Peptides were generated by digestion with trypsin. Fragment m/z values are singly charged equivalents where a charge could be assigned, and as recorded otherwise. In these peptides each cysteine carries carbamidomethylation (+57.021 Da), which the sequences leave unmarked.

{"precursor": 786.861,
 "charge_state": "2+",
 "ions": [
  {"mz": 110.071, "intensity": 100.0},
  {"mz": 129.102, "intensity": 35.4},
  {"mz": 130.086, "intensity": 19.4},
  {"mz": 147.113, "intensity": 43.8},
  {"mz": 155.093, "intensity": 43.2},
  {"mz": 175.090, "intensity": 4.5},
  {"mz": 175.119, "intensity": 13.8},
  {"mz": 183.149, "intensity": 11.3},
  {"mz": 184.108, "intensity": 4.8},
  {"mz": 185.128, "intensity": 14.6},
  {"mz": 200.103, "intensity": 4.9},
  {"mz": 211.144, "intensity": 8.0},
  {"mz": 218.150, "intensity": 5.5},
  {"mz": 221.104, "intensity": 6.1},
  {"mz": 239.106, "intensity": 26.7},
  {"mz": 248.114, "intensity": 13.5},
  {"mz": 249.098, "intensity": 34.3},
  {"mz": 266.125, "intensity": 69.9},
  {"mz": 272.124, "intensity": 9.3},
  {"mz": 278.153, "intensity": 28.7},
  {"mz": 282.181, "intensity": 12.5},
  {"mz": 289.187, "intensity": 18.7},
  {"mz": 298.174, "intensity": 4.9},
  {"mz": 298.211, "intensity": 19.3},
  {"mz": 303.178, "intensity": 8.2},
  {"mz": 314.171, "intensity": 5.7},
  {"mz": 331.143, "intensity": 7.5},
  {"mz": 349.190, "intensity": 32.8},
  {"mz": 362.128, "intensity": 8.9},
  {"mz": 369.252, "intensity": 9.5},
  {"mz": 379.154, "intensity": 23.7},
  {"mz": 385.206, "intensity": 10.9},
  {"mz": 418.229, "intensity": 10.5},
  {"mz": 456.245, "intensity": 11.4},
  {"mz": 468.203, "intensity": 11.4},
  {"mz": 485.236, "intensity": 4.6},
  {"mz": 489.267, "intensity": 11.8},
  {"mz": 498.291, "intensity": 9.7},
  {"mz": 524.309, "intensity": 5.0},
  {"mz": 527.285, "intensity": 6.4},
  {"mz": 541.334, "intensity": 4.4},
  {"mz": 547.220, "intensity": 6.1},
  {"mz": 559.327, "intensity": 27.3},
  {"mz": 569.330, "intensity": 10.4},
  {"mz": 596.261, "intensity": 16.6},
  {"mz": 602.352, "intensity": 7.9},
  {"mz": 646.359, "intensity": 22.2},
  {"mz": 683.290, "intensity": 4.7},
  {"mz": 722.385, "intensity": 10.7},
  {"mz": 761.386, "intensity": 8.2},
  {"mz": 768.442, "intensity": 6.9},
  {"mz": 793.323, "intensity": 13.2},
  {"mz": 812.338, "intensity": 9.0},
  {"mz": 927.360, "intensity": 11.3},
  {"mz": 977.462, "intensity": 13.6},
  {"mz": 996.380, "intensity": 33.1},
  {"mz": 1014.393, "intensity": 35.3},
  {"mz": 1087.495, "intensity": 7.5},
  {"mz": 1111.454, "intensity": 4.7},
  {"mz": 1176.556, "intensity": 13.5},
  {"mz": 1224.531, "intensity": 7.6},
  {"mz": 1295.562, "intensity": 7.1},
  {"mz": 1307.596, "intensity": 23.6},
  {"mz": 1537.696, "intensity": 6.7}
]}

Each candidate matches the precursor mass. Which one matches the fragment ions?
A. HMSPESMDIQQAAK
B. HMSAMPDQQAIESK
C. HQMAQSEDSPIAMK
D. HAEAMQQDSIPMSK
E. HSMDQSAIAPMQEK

C, which is HQMAQSEDSPIAMK.

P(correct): 99%
Marked peaks: y1 at 147.113; y2 at 278.153; y3 at 349.190; y5 at 559.327; y6 at 646.359; y7 at 761.386; y9 at 977.462; y11 at 1176.556; y12 at 1307.596; b2 at 266.125; b4 at 468.203; b5 at 596.261; b6 at 683.290; b7 at 812.338; b8 at 927.360; b9 at 1014.393; b10 at 1111.454; b11 at 1224.531; b12 at 1295.562; y1-H2O at 129.102; y1-NH3 at 130.086; b2-H2O at 248.114; b2-NH3 at 249.098; b3-H2O at 379.154; b9-H2O at 996.380; b10-H2O²⁺ at 547.220; int. PI-CO at 183.149; int. IA at 185.128; int. AQ at 200.103; int. PI at 211.144; int. PIA at 282.181; int. SPI at 298.174; int. QMA at 331.143; Imm-H at 110.071